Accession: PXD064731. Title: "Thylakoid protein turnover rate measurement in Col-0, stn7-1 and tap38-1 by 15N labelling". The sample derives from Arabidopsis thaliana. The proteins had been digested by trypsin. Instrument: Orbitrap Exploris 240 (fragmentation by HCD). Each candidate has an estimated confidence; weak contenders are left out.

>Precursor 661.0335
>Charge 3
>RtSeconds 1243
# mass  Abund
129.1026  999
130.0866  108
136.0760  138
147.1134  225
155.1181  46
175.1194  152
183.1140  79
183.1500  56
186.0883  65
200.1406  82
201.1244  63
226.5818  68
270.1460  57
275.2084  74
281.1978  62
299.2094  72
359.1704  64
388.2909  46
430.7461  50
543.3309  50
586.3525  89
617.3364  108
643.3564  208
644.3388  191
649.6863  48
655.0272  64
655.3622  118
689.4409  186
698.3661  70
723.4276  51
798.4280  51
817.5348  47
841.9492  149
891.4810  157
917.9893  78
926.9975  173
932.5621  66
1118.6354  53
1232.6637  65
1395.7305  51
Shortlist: {"KAVSTVYNGEDKPGFLKK": "almost certain, 99%"}
Monoisotopic mass: 1980.0680 Da
Error: +5.4 ppm
Explained intensity: 75%
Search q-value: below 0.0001
Neutral mass: 1980.079 Da
Marked peaks: y1-H2O = 129.10, y1-NH3 = 130.09, imm(Y) = 136.08, y1 = 147.11, b2-NH3 = 183.11, b2 = 200.14, internal TV = 201.12, y2 = 275.21, b3-H2O = 281.20, b3 = 299.21, y3 = 388.29, internal PGFLK = 543.33, b6 = 586.35, precursor-H2O+++ = 655.03, precursor-NH3+++ = 655.36, y6 = 689.44, y12++ = 698.37, y14++ = 798.43, y7 = 817.53, y15++ = 841.95, y16++ = 891.48, b17++ = 917.99, y17++ = 927.00, y8 = 932.56, y10 = 1118.64, y11 = 1232.66, y12 = 1395.73